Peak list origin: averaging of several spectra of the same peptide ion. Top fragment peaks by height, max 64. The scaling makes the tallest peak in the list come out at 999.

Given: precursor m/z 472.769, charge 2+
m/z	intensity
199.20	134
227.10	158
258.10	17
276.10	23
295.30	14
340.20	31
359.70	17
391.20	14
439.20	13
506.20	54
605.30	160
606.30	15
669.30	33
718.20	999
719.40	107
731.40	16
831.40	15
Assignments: 199.20 = a_2, 227.10 = b_2, 258.10 = y_2-H2O, 276.10 = y_2, 340.20 = b_3, 391.20 = y_3, 506.20 = y_4, 605.30 = y_5, 606.30 = y_5 isotope, 669.30 = b_6, 718.20 = y_6
Likeliest peptide: LILVDDEK
Match confidence: near certain, 99%
Formula: C42H73N9O15
Cleavages seen: 5 of 7
Source protein: 26S proteasome regulatory subunit rpn1 (rpn1, P87048)
Protein's organism: Schizosaccharomyces pombe
Residues whose order the peaks leave open: E7-K8

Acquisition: Derived from Schizosaccharomyces pombe. Tandem mass spectra were obtained by CID. Fragment tolerance: 0.5 m/z.